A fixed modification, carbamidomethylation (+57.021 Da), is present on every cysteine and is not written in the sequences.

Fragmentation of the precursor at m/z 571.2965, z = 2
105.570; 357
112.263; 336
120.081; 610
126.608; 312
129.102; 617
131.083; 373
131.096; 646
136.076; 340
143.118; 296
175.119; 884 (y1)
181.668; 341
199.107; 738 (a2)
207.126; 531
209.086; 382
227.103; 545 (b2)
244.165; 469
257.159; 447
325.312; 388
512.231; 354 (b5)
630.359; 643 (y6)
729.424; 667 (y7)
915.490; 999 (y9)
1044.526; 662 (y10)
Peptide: PEGEVVASPTR
How sure: confident, 99%
Runners-up: none
Error: +0.8 ppm
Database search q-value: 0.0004
Organism: Physcomitrium patens
Measured neutral mass: 1140.578 Da
Residues whose order the peaks leave open: G3-E4, V6-T10

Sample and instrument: Organism: Physcomitrium patens. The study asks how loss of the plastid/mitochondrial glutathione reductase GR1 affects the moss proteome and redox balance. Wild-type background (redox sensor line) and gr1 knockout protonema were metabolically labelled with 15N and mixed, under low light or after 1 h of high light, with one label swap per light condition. Recorded for this sample: material: protonema; treatment: high light; time: 1 h; mixed genotypes: wild type background (plastid roGFP2 sensor line) and gr1 knockout. The sample was digested using trypsin. Acquisition details: instrument Q Exactive, fragmentation HCD.